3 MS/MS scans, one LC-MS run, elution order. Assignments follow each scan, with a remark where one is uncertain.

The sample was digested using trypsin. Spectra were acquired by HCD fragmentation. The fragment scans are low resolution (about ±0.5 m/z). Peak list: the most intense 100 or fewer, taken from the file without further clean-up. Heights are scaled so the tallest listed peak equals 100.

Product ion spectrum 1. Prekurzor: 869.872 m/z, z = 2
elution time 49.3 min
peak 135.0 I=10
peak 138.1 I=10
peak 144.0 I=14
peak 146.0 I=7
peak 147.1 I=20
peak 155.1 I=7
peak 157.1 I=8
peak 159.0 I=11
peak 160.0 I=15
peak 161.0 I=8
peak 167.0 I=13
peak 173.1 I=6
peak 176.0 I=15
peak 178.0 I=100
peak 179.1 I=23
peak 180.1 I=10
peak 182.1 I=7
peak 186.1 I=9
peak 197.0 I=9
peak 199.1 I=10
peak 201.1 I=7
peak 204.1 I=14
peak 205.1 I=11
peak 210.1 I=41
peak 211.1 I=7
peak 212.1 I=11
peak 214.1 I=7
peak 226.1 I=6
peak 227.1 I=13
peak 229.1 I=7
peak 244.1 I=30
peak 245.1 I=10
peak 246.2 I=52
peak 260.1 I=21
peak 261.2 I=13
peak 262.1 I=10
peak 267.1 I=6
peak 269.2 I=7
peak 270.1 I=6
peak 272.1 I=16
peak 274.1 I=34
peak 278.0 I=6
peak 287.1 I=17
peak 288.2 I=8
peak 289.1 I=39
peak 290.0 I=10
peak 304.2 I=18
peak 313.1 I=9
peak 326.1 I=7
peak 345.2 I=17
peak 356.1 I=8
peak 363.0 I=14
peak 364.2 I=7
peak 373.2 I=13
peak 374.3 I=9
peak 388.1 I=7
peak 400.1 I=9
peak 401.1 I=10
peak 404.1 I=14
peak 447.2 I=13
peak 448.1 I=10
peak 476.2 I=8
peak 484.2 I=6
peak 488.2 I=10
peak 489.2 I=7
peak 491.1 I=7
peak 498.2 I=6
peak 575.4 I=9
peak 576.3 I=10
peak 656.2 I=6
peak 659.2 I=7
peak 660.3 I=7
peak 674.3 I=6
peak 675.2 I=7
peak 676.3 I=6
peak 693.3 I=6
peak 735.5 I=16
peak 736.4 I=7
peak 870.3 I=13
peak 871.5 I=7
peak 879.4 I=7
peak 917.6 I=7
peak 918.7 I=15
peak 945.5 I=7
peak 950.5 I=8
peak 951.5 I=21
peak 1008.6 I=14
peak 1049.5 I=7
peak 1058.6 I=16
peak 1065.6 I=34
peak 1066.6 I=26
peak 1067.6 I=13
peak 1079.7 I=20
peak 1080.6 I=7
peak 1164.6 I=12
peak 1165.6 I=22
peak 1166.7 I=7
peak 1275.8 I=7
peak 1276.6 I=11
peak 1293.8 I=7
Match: [+43.0058]-DQC[+57.0215]QVDSQC[+57.0215]SDLLK
Reliability: very low
Assigned peaks: 147.1 is y1, 159.0 is b1, 260.1 is y2, 269.2 is b2-H2O, 287.1 is b2, 373.2 is y3, 447.2 is b3, 488.2 is y4, 575.4 is y5, 656.2 is b5-H2O, 674.3 is b5, 735.5 is y6, 736.4 is y6 13C, 950.5 is y8, 1065.6 is y9, 1066.6 is y9 13C, 1164.6 is y10

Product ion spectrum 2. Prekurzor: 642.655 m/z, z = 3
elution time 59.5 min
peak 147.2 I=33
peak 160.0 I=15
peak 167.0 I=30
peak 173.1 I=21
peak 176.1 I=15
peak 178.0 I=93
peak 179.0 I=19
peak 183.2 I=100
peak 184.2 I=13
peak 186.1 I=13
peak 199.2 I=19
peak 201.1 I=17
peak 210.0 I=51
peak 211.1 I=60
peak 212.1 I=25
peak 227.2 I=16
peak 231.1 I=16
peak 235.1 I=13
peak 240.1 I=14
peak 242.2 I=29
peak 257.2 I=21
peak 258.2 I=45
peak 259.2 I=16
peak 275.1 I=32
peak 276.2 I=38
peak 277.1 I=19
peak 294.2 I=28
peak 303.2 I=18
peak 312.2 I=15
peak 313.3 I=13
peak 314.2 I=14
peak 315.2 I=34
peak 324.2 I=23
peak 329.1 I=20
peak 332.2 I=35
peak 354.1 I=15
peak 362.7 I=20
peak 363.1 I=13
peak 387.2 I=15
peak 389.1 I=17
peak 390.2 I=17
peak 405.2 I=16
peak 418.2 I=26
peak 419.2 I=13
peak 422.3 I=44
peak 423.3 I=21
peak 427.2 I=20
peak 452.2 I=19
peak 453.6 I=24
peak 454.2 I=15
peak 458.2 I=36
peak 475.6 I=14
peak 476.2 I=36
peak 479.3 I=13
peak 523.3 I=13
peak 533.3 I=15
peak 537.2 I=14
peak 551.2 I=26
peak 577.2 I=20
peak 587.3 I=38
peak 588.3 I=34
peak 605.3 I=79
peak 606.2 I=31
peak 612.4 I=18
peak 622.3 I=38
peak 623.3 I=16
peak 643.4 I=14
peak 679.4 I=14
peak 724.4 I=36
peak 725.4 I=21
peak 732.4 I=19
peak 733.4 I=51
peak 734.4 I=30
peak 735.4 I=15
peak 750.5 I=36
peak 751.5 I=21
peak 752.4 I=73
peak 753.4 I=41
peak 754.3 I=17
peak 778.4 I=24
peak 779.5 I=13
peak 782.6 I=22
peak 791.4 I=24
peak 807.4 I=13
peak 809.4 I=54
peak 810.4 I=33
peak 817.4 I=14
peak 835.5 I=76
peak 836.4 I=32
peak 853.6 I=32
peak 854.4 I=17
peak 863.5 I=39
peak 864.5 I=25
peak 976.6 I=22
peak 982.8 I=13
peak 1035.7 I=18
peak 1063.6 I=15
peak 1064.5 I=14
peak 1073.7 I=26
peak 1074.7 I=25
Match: [+57.0215]-HHGSEFTPLLQAEFQK
Reliability: low
Could also be: HH[+57.0215]GSEFTPLLQAEFQK, very low; H[+57.0215]HGSEFTPLLQAEFQK, very low
Assigned peaks (first sequence): 147.2 is y1, 257.2 is y2-H2O, 275.1 is y2, 276.2 is y4^2, 303.2 is b5^2, 314.2 is b2-H2O, 332.2 is b2, 405.2 is y3-NH3, 422.3 is y3, 427.2 is b7^2, 458.2 is b4-H2O, 476.2 is b4 or b8^2, 533.3 is y4-H2O, 605.3 is b5, 606.2 is b5 13C, 622.3 is y5, 623.3 is y5 13C, 732.4 is y6-H2O, 750.5 is y6, 751.5 is y6 13C, 752.4 is b6, 753.4 is b6 13C, 853.6 is b7, 854.4 is b7 13C, 863.5 is y7, 864.5 is y7 13C, 976.6 is y8, 1063.6 is b9, 1073.7 is y9

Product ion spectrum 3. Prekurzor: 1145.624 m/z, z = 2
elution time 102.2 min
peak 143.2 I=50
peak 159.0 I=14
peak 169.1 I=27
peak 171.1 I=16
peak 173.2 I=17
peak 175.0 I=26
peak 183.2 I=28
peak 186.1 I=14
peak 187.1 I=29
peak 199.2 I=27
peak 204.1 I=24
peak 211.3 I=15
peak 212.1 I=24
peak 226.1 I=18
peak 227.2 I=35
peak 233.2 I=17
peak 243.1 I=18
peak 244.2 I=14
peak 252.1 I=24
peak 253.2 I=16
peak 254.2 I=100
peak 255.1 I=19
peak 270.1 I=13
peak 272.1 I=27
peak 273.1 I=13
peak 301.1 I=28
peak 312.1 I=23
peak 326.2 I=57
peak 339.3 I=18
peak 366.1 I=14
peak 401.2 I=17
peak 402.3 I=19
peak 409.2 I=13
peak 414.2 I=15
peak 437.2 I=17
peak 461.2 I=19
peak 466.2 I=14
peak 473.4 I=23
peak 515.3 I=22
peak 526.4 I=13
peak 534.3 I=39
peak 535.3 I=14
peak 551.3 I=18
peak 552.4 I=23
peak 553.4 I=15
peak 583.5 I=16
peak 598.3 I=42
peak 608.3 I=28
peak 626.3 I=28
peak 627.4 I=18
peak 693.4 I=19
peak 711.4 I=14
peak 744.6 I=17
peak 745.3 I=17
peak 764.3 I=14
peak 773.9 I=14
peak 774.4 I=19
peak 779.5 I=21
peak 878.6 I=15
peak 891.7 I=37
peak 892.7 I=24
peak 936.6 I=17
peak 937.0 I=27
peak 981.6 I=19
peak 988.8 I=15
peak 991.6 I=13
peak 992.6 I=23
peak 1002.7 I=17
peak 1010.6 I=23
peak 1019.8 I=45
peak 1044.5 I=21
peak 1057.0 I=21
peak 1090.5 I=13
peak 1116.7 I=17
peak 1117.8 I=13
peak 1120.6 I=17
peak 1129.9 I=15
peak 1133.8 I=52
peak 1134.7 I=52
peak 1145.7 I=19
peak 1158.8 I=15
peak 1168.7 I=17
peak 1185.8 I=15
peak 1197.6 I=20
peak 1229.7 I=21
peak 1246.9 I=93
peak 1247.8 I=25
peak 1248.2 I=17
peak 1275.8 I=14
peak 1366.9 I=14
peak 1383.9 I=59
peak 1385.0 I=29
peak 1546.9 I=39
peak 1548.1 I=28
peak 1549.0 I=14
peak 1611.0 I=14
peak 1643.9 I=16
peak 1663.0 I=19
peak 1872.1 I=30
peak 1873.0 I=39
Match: [+57.0215]-LTFPLDYHLNQPFIFVLR
Reliability: medium
Assigned peaks: 143.2 is a1, 171.1 is b1, 254.2 is b2-H2O, 272.1 is b2, 401.2 is b3-H2O, 534.3 is y4, 535.3 is y4 13C, 744.6 is b6, 891.7 is y7, 892.7 is y7 13C, 936.6 is y15^2, 1002.7 is y8-NH3, 1019.8 is y8, 1044.5 is b8, 1116.7 is y9-NH3, 1117.8 is y9-NH3 13C, 1133.8 is y9, 1246.9 is y10, 1247.8 is y10 13C, 1366.9 is y11-NH3, 1383.9 is y11, 1385.0 is y11 13C, 1546.9 is y12, 1548.1 is y12 13C, 1643.9 is b13, 1872.1 is y15, 1873.0 is y15 13C